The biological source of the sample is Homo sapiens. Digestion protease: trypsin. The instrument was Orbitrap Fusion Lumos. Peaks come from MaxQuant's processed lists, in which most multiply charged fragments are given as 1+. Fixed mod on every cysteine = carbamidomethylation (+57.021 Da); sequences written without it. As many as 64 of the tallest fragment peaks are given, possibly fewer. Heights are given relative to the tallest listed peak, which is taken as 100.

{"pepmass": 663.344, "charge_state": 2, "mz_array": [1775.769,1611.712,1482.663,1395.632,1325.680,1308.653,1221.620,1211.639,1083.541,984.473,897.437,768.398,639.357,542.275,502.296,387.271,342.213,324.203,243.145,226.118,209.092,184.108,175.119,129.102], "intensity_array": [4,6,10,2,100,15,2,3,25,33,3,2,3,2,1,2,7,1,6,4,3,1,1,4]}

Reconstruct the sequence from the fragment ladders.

Taking the precursor at m/z 663.344 with its charge of 2+, we get a neutral mass of 1324.673 Da.

The y series goes from the C-terminus, and its starting value is water plus a proton (19.018):
y1 175.119: +156.101 = R
y3 387.271: +212.152 = perhaps L/I + V (order unknown)
y4 502.296: +115.025 = D
y5 639.357: +137.061 = H
y6 768.398: +129.041 = E
y7 897.437: +129.039 = E
y8 984.473: +87.036 = S
y9 1083.541: +99.068 = V
y10 1211.639: +128.098 = K
Step from the final y ion to the whole peptide (MH+): 114.04 = N

b ions read from the N-terminal end; the starting point is a proton (1.007):
b2 243.145: +242.138 = perhaps E + L/I, or K + N (order unknown)
b3 342.213: +99.068 = V

So far the sequence reads NKVSEEHD<gap 212.152>R, with masses in place of the unread parts.

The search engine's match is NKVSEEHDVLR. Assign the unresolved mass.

212.152 Da is VL, whose residues add up to 212.152.
Its calculated mass is 1324.674 Da, and the precursor gives 1324.673.

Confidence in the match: almost certain
Marked peaks:
- y1, 175.12
- y3, 387.27
- y4, 502.30
- y5, 639.36
- y6, 768.40
- y7, 897.44
- y8, 984.47
- y9, 1083.54
- y9^2, 542.28
- y10, 1211.64
- b2, 243.15
- b3, 342.21
- b2-NH3, 226.12
- b3-H2O, 324.20
- parent, 1325.68